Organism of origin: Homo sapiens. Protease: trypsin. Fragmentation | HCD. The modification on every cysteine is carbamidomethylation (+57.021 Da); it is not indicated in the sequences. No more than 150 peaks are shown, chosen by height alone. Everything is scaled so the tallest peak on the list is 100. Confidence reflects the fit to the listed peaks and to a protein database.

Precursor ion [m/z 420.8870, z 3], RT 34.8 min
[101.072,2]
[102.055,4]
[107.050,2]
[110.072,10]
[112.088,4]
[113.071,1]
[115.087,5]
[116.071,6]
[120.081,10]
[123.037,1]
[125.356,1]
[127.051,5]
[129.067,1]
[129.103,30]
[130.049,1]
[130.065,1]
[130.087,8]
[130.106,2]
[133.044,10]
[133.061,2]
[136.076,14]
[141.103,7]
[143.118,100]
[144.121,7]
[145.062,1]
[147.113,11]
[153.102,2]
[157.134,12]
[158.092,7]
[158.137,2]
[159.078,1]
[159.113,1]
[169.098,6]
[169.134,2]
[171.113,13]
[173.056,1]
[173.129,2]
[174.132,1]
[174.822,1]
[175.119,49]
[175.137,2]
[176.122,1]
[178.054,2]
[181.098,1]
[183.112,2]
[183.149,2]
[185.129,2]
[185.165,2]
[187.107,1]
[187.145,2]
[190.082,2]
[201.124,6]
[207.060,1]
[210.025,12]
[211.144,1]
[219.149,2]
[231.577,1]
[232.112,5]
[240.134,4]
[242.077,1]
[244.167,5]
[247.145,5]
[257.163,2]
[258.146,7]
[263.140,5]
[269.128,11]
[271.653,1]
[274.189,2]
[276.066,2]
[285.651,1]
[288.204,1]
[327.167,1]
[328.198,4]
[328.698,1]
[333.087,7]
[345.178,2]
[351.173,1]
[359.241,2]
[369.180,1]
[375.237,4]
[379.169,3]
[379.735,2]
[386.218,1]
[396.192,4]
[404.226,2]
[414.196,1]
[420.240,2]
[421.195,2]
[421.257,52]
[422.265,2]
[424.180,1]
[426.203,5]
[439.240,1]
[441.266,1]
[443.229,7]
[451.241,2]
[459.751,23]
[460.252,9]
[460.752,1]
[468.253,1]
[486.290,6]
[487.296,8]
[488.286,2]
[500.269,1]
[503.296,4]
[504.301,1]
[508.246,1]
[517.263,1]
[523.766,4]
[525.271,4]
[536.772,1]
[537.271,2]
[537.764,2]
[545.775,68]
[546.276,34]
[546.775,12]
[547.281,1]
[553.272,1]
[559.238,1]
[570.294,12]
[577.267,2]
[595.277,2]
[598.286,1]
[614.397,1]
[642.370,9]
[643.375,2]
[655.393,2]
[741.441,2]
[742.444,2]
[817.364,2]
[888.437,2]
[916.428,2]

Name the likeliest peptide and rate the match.
- GIGDCVRQTVR (99%)

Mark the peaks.
175.119: y1 +R | 274.189: y2 +V | 375.237: y3 +T | 503.296: y4 +Q | 379.735: y6(2+) +VR | 459.751: y7(2+) +C | 517.263: y8(2+) +D | 345.178: y8(3+) | 545.775: y9(2+) +G | 171.113: b2 +GI | 158.092: y1-17 | 257.163: y2-17 | 642.370: y5-17 | 741.441: y6-17 | 451.241: y7-17(2+) | 536.772: y9-18(2+) | 153.102: b2-18 | 143.118: a2 | 145.062: internal GD-28 | 173.056: internal GD | 173.129: internal TV-28 | 183.112: internal TV-18 | 201.124: internal TV | 276.066: internal DC | 333.087: internal GDC | 386.218: internal RQT | 101.072: Q immonium | 112.088: R-17 immonium | 133.044: C(cam) immonium | 144.121: a2 isotope | 176.122: y1 isotope | 460.252: y7(2+) isotope | 460.752: y7(2+) 2nd isotope | 504.301: y4 isotope | 546.276: y9(2+) isotope | 546.775: y9(2+) 2nd isotope | 547.281: y9(2+) 3rd isotope | 643.375: y5-17 isotope | 742.444: y6-17 isotope